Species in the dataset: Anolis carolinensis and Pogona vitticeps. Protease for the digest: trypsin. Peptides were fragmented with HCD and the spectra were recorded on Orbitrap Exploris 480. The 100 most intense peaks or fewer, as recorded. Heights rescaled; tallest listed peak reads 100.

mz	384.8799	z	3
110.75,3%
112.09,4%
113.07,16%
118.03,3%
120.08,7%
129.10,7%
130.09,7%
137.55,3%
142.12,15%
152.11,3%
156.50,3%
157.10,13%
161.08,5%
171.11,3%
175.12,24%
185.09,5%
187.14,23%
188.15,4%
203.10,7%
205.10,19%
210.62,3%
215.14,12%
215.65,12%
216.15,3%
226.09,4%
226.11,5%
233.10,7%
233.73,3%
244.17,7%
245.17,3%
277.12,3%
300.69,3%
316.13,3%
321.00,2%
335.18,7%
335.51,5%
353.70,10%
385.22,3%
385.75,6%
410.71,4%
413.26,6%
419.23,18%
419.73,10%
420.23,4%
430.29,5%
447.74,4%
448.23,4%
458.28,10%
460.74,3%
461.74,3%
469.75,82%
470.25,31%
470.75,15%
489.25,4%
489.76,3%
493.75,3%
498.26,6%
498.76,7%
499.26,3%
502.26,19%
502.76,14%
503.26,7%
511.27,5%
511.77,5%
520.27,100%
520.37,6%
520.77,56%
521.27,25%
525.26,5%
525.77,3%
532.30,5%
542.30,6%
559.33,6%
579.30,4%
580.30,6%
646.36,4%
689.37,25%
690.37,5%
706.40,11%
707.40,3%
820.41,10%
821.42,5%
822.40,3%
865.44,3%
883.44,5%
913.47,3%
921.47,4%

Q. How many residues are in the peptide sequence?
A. The peptide has 9 residues.

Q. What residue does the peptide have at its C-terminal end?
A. R, that is, arginine.

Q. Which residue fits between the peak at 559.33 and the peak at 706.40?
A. The gap comes to 147.07. The residue that fits is phenylalanine (F), residue mass 147.07.

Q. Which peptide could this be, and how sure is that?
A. LTTMFEVRR, 0.99

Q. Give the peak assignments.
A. {"112.09": "imm R-NH3", "120.08": "imm F", "175.12": "y1", "185.09": "int(TT-H2O)", "187.14": "a2", "188.15": "a2 iso1", "203.10": "int(TT)", "205.10": "int(TM-CO)", "215.14": "b2", "215.65": "y3++", "216.15": "y3++ iso1", "233.10": "int(TM)", "277.12": "int(FE)", "353.70": "y5++", "410.71": "y6-NH3++", "413.26": "y3-NH3", "419.23": "y6++", "419.73": "y6++ iso1", "420.23": "y6++ iso2", "430.29": "y3", "469.75": "y7++", "470.25": "y7++ iso1", "470.75": "y7++ iso2", "511.27": "y8-H2O++", "511.77": "y8-H2O++ iso1", "520.27": "y8++", "520.77": "y8++ iso1", "521.27": "y8++ iso2", "559.33": "y4", "689.37": "y5-NH3", "690.37": "y5-NH3 iso1", "706.40": "y5", "707.40": "y5 iso1", "820.41": "y6-NH3", "821.42": "y6-NH3 iso1", "822.40": "b7", "921.47": "y7-NH3"}

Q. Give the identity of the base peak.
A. For m/z 520.27, the assignment is y8++: the last 8 residues (TTMFEVRR), charge 2+.

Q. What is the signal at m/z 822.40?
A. m/z 822.40 represents b7, namely the first 7 residues (LTTMFEV), charge 1+.

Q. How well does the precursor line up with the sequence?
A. Error in ppm: +5.0 (calculated m/z 384.8780).

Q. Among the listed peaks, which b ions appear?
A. b2 and b7.